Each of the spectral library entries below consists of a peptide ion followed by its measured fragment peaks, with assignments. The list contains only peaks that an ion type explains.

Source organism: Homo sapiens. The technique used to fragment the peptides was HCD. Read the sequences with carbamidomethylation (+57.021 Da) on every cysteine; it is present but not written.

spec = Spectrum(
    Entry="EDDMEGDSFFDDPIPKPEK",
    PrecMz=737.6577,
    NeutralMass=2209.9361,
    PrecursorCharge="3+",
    masses=[120.080,147.114,226.156,227.068,261.092,342.095,360.106,373.211,378.132,404.754,473.134,593.317,598.360,710.368,796.391,808.498,851.906,852.411,860.913,923.528,1038.552,1185.625],
    heights=[33,11,24,18,9,51,26,73,10,8,11,10,100,15,37,69,9,11,21,17,22,24],
    assignment=["imm. F","y1","PK internal","b2-H2O","ME internal","b3-H2O","b3","y3","FDD internal","y7^2+","b4-H2O","y10^2+","y5","y12^2+","y14^2+","y7","y15-H2O^2+","y15-H2O^2+ M+1","y15^2+","y8","y9","y10"]
)
P(correct): 99%

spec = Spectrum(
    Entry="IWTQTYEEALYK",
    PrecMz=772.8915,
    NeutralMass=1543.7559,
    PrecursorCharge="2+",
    masses=[101.071,129.103,130.087,136.076,147.113,159.092,212.104,230.114,272.177,288.135,300.172,310.177,401.219,423.260,494.298,614.298,623.347,707.334,752.387,763.882,915.448,1016.494,1127.528,1144.558,1245.604],
    heights=[9,21,17,34,32,53,8,21,72,20,79,26,10,11,19,33,18,19,19,14,32,49,13,23,100],
    assignment=["imm. Q","y1-H2O","y1-NH3","imm. Y","y1","imm. W","TQ-H2O internal","TQ internal","a2","WT internal","b2","y2","b3","y3","y4","y10-H2O^2+","y5","y11-H2O^2+","y6","p-H2O^2+","y7","y8","y9-NH3","y9","y10"]
)
P(correct): 99%

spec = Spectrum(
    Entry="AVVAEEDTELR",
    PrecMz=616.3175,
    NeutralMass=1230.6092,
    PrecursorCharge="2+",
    masses=[143.119,171.114,175.120,201.088,270.183,288.204,300.157,341.223,417.250,518.298,522.255,531.262,531.762,633.325,744.355,762.367,873.394,891.410,962.448,1061.517],
    heights=[52,72,9,5,25,12,5,5,4,15,2,3,4,19,2,39,6,59,100,52],
    assignment=["a2","b2","y1","AE internal","b3","y2","VAE internal","b4","y3","y4","y9-H2O^2+","y9^2+","y9^2+ M+1","y5","y6-H2O","y6","y7-H2O","y7","y8","y9"]
)
P(correct): 99%

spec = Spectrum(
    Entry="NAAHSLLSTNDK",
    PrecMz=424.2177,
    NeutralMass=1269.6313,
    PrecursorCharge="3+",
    masses=[110.072,129.102,130.086,147.113,158.092,209.104,225.098,262.140,273.629,359.155,376.182,418.155,464.189,477.230,498.756,546.251,564.262,576.287,577.276,594.297,677.345,790.428,877.464],
    heights=[22,11,8,11,20,19,10,20,6,12,24,8,6,28,5,9,100,8,8,6,18,6,15],
    assignment=["imm. H","y1-H2O","y1-NH3","y1","a2","AH internal","HS internal","y2","y5-H2O^2+","y3-NH3","y3","STND internal","b5-NH3","y4","y9-H2O^2+","y5-H2O","y5","b6-H2O","b6-NH3","b6","y6","y7","y8"]
)
P(correct): 99%